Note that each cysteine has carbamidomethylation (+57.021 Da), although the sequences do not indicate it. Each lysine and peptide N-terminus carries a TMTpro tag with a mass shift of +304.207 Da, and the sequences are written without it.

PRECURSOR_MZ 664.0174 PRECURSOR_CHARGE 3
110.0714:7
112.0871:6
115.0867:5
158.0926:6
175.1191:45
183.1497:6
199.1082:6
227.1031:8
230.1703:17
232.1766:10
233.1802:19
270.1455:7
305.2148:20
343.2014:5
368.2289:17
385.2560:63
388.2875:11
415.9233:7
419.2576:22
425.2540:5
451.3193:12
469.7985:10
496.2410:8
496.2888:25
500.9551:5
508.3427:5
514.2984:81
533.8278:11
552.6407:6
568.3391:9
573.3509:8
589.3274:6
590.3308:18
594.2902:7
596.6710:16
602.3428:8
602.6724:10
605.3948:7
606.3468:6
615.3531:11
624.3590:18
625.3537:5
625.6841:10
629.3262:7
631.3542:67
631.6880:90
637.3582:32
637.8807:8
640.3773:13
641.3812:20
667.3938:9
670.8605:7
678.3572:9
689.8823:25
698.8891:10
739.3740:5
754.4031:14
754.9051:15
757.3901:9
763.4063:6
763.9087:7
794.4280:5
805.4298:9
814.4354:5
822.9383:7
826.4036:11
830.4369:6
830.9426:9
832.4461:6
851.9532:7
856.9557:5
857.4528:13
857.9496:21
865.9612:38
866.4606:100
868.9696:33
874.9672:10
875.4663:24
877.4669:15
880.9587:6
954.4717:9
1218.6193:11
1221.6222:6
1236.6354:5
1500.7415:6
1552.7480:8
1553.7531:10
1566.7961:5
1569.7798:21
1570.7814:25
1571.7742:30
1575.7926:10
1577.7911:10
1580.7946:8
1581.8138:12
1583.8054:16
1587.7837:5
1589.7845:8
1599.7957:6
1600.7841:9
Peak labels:
ion	m/z
y1	175.12
y3	385.26
y4	514.30
y5	629.33
y6	757.39
y10	1571.77
b1	419.26
b3(2+)	469.80
b4(2+)	533.83
y1-17	158.09
y3-17	368.23
y4-18	496.29
y6-18	739.37
y7-98	826.40
y8-98	954.47
y10-18	1553.75
b5-98(2+)	568.34
b7-98(2+)	689.88
b8-98(2+)	754.40
prec-98(3+)	631.35
imm(R-17)	112.09
intact tag	305.21
prec-98(3+)+i	631.69
b8-98(2+)+i	754.91
Call: NSKQS(+79.97)QDEPLR
Probability correct: 99%
Molecular formula: C68[13C]14H139N20[15N]4O30P
Calculated mass: 1989.0178 Da
Error: +6.3 ppm
Species: Homo sapiens
Peptide ends: one end was not made by the enzyme
Order not fixed by the main ion series: S2-K3, P9-L10

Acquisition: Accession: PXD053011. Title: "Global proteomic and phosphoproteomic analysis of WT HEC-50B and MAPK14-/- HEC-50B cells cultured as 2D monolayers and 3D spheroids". Source species: Homo sapiens. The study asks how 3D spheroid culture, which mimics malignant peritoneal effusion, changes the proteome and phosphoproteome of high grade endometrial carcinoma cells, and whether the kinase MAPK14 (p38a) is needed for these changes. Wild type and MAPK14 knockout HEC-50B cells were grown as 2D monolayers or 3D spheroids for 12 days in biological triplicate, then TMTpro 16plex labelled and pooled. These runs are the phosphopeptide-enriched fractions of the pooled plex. Conditions of this sample: strain: HEC-50B; material: cells; time: 12 days culture; extract: phosphopeptides (Fe-NTA enrichment); mixed conditions: wild type and MAPK14 knockout, 2D monolayer and 3D spheroid; fraction: 3. Digestion protease: trypsin. Fragmentation: HCD; instrument: Orbitrap Exploris 480.